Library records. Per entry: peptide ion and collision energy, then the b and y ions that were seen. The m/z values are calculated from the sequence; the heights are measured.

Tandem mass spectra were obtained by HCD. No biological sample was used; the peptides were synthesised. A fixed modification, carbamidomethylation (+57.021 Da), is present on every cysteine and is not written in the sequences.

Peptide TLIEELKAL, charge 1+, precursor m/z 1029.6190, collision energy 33
[215.1390,999] b2;
[328.2231,469] b3;
[331.2340,505] y3;
[444.3181,174] y4;
[457.2657,753] b4;
[573.3607,81] y5;
[586.3083,894] b5;
[699.3923,254] b6;
[702.4033,72] y6;
[898.5244,684] b8

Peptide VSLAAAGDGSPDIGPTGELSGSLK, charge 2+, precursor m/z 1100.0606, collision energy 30
[147.1128,76] y1;
[187.1077,112] b2;
[371.2289,131] b4;
[404.2504,123] y4;
[442.2660,95] b5;
[491.2824,131] y5;
[604.3665,100] y6;
[685.8618,163] y14²⁺;
[829.4050,98] b10;
[988.5309,206] y10;
[1045.5524,772] y11;
[1158.6365,206] y12;
[1273.6635,140] y13;
[1370.7162,999] y14;
[1457.7482,104] y15;
[1514.7697,224] y16;
[1629.7966,103] y17;
[1686.8181,257] y18;
[1757.8552,104] y19

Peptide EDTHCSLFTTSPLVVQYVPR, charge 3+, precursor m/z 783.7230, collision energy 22
[272.1717,543] y2;
[371.2401,222] y3;
[495.7029,36] b8²⁺;
[534.3035,292] y4;
[535.8215,999] y9²⁺;
[546.2267,67] b9²⁺;
[579.3375,185] y10²⁺;
[640.2666,155] b11²⁺;
[662.3621,359] y5;
[688.7930,43] b12²⁺;
[745.3350,261] b13²⁺;
[761.4304,570] y6;
[794.8692,337] b14²⁺;
[843.3301,52] b7;
[844.4034,173] b15²⁺;
[860.4988,319] y7;
[908.4327,50] b16²⁺;
[973.5829,116] y8;
[989.9644,246] b17²⁺;
[1039.4987,109] b18²⁺;
[1070.6357,984] y9;
[1091.4463,61] b9;
[1157.6677,120] y10;
[1192.4939,61] b10;
[1279.5260,274] b11

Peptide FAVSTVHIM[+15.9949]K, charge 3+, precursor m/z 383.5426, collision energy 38
[147.1128,488] y1;
[219.1128,635] b2;
[272.6492,245] y4²⁺;
[294.1482,906] y2;
[322.1834,191] y5²⁺;
[372.7073,102] y6²⁺;
[407.2323,519] y3;
[544.2912,999] y4;
[643.3596,258] y5;
[744.4073,198] y6;
[831.4393,455] y7

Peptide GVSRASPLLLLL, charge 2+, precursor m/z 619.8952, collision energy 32
[132.1019,24] y1;
[245.1860,317] y2;
[328.1797,23] b7²⁺;
[358.2700,22] y3;
[384.7218,82] b8²⁺;
[441.2638,237] b9²⁺;
[497.8058,125] b10²⁺;
[558.2994,58] b6;
[681.4909,17] y6;
[768.4363,362] b8;
[881.5203,999] b9;
[994.6044,904] b10;
[1107.6885,39] b11

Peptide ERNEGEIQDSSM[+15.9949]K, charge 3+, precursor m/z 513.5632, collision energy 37
[147.1128,45] y1;
[286.1510,28] b2;
[293.6326,7] b5²⁺;
[294.1482,54] y2;
[356.1525,7] y6²⁺;
[381.1802,60] y3;
[400.1939,24] b3;
[468.2122,125] y4;
[529.2365,75] b4;
[583.2392,212] y5;
[586.2579,207] b5;
[711.2978,113] y6;
[715.3005,999] b6;
[824.3818,22] y7;
[828.3846,100] b7

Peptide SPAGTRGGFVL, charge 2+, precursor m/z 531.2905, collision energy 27
[132.1019,358] y1;
[185.0921,389] b2;
[231.1703,242] y2;
[256.1292,228] b3;
[313.1506,54] b4;
[342.6748,11] b8²⁺;
[414.1983,13] b5;
[416.2090,498] b9²⁺;
[439.2481,25] y9²⁺;
[465.7432,840] b10²⁺;
[487.7745,769] y10²⁺;
[492.2816,6] y5;
[570.2994,54] b6;
[627.3209,13] b7;
[648.3828,45] y6;
[684.3423,74] b8;
[749.4304,99] y7;
[806.4519,574] y8;
[831.4108,999] b9;
[877.4890,727] y9;
[930.4792,543] b10;
[974.5418,26] y10

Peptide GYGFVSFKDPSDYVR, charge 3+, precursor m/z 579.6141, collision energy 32
[175.1190,62] y1;
[221.0921,254] b2;
[274.1874,21] y2;
[278.1135,206] b3;
[320.1585,5] y5²⁺;
[368.6848,86] y6²⁺;
[425.1819,29] b4;
[426.1983,9] y7²⁺;
[437.2507,165] y3;
[490.2458,169] y8²⁺;
[524.2504,9] b5;
[552.2776,61] y4;
[563.7800,101] y9²⁺;
[607.2960,345] y10²⁺;
[611.2824,4] b6;
[639.3097,92] y5;
[656.8303,305] y11²⁺;
[730.3644,96] y12²⁺;
[736.3624,999] y6;
[758.8752,582] y13²⁺;
[851.3893,366] y7;
[979.4843,165] y8;
[1001.4727,16] b9;
[1126.5527,66] y9;
[1213.5848,111] y10;
[1312.6532,8] y11

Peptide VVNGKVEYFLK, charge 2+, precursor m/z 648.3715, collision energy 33
[147.1128,714] y1;
[199.1441,620] b2;
[260.1969,431] y2;
[313.1870,124] b3;
[370.2085,65] b4;
[407.2653,239] y3;
[463.7709,62] y7²⁺;
[492.2816,207] y8²⁺;
[498.3035,79] b5;
[518.7767,27] b9²⁺;
[549.3031,861] y9²⁺;
[570.3286,346] y4;
[597.3719,97] b6;
[598.8373,438] y10²⁺;
[699.3712,450] y5;
[726.4145,118] b7;
[798.4396,823] y6;
[889.4778,192] b8;
[926.5346,179] y7;
[983.5560,633] y8;
[1036.5463,149] b9;
[1097.5990,999] y9;
[1149.6302,61] b10;
[1196.6674,76] y10

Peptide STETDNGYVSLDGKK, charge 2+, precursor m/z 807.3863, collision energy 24
[147.1128,215] y1;
[189.0870,271] b2;
[318.1296,157] b3;
[332.2292,423] y3;
[419.1772,257] b4;
[447.2562,350] y4;
[534.2042,366] b5;
[560.3402,162] y5;
[647.3723,947] y6;
[648.2471,143] b6;
[648.8251,723] y12²⁺;
[705.2686,71] b7;
[713.3464,999] y13²⁺;
[746.4407,547] y7;
[763.8703,262] y14²⁺;
[868.3319,88] b8;
[909.5040,251] y8;
[966.5255,571] y9;
[967.4003,174] b9;
[1054.4324,499] b10;
[1080.5684,704] y10;
[1195.5953,554] y11;
[1282.5433,123] b12;
[1296.6431,543] y12;
[1425.6857,244] y13;
[1467.6598,101] b14

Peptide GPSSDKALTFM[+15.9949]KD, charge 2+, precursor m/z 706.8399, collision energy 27
[155.0815,280] b2;
[242.1135,125] b3;
[262.1397,999] y2;
[329.1456,51] b4;
[409.1751,412] y3;
[444.1725,368] b5;
[485.2573,44] y8²⁺;
[502.7560,86] b10²⁺;
[556.2436,287] y4;
[572.2675,218] b6;
[576.2737,184] b11²⁺;
[586.2868,205] y10²⁺;
[629.8029,167] y11²⁺;
[640.3212,583] b12²⁺;
[643.3046,310] b7;
[657.2913,626] y5;
[678.3292,227] y12²⁺;
[756.3887,647] b8;
[770.3753,199] y6;
[841.4124,338] y7;
[857.4363,533] b9;
[969.5074,295] y8;
[1004.5048,653] b10;
[1084.5343,114] y9;
[1151.5402,802] b11;
[1171.5664,128] y10;
[1258.5984,228] y11

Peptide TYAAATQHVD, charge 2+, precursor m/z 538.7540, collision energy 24
[134.0448,290] y1;
[233.1132,29] y2;
[265.1183,623] b2;
[336.1554,304] b3;
[370.1721,63] y3;
[406.6985,53] y8²⁺;
[407.1925,152] b4;
[422.7010,50] b8²⁺;
[478.2296,54] b5;
[488.2302,66] y9²⁺;
[498.2307,48] y4;
[599.2784,126] y5;
[670.3155,240] y6;
[741.3526,377] y7;
[812.3897,999] y8;
[844.3948,72] b8

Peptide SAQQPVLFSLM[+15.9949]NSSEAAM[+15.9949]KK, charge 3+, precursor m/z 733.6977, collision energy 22
[147.1128,30] y1;
[159.0764,78] b2;
[287.1350,145] b3;
[415.1936,239] b4;
[664.8129,30] y12²⁺;
[738.3471,82] y13²⁺;
[794.8891,40] y14²⁺;
[844.4233,48] y15²⁺;
[892.9497,999] y16²⁺;
[956.9790,196] y17²⁺;
[1021.0083,66] y18²⁺